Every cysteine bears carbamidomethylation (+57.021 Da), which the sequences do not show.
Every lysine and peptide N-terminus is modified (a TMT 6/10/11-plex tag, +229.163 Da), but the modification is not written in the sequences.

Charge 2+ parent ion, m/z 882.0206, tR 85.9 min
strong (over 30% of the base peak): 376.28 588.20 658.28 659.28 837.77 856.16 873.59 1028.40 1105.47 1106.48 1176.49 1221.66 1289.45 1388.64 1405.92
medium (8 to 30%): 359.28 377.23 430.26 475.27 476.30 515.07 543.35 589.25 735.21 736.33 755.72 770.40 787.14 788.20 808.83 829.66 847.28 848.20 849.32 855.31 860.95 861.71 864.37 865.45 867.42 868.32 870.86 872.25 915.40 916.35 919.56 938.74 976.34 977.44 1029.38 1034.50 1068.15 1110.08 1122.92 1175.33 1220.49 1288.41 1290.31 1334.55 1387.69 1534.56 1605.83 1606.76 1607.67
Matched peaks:
359.28	b(1) or y(1)-NH3
376.28	y(1)
377.23	y(1) iso1
430.26	b(2)
475.27	y(2)
515.07	a(3)
543.35	b(3)
588.20	y(3)
658.28	b(4)
735.21	y(4)
787.14	b(5)
915.40	b(6)
916.35	b(6) iso1
976.34	y(6)
1028.40	b(7)
1105.47	y(7)
1175.33	b(8)
1220.49	y(8)
1288.41	b(9)
1387.69	b(10)
Assignment: EALDEQLFLVK
P(correct): 0.99
Other possibilities: none in contention
Chemical formula: C76[13C]8H137N15[15N]2O23
Monoisotopic mass: 1762.0282 Da
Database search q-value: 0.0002
Order not fixed by the main ion series: E1-A2

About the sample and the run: The specimen is from Mus musculus. Proteolysis: trypsin. Fragmentation by CID. Fragments were measured at unit resolution, so match them within 0.5 m/z.